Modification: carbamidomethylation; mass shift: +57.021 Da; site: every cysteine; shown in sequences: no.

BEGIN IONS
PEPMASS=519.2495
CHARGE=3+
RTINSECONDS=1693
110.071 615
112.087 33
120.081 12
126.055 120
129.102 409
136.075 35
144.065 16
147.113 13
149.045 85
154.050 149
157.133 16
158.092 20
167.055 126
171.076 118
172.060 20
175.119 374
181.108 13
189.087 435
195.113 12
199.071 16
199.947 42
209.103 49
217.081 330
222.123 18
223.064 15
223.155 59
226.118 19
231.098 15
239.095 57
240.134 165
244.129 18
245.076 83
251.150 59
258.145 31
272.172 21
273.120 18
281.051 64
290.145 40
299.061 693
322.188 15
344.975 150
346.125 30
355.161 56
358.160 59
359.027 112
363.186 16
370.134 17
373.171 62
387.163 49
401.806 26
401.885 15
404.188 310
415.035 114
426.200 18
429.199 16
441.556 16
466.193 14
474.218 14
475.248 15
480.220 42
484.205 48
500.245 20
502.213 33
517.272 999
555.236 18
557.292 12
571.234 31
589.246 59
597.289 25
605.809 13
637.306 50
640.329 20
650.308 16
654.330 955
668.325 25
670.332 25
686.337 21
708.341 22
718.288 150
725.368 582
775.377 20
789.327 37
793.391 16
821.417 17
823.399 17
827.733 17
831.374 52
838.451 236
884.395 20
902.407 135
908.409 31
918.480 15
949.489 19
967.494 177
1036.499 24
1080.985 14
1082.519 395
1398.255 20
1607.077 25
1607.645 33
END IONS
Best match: SEEKDELAHLNDR (99%)
Elemental formula: C63H102N20O26
Calculated mass: 1554.7274 Da
Mass error: -0.5 ppm
Matched intensity: 70%
Cleavages seen: 11 of 12
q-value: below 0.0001
From protein: LTD domain-containing protein (A0A5K4FFR4)
Position in protein: 59-71
Taxon: Schistosoma mansoni
Order not shown by the fragments: S1-E2
What each peak is: 175.119 is y1 | 290.145 is y2 | 404.188 is y3 | 517.272 is y4 | 654.330 is y5 | 725.368 is y6 | 363.186 is y6^2+ | 838.451 is y7 | 967.494 is y8 | 1082.519 is y9 | 605.809 is y10^2+ | 670.332 is y11^2+ | 217.081 is b2 | 346.125 is b3 | 474.218 is b4 | 589.246 is b5 | 718.288 is b6 | 831.374 is b7 | 902.407 is b8 | 158.092 is y1-NH3 | 273.120 is y2-NH3 | 387.163 is y3-NH3 | 500.245 is y4-NH3 | 637.306 is y5-NH3 | 708.341 is y6-NH3 | 821.417 is y7-NH3 | 949.489 is y8-H2O | 475.248 is y8-H2O^2+ | 199.071 is b2-H2O | 571.234 is b5-H2O | 884.395 is b8-H2O | 189.087 is a2 | 181.108 is int. AH-CO | 209.103 is int. AH | 223.155 is int. HL-CO | 240.134 is int. EK-H2O | 244.129 is int. KD | 245.076 is int. DE | 251.150 is int. HL | 258.145 is int. EK | 322.188 is int. LAH | 355.161 is int. EKD-H2O | 358.160 is int. DEL | 373.171 is int. EKD | 429.199 is int. DELA | 480.220 is int. HLND | 502.213 is int. EEKD | 110.071 is imm H | 112.087 is imm R-NH3

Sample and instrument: Sample species: Schistosoma mansoni. Recorded for this sample: material: esophageal fragment of adult worm; time: adult, 45 days after mouse infection. The proteins had been digested by trypsin. Spectrometer: Q Exactive HF.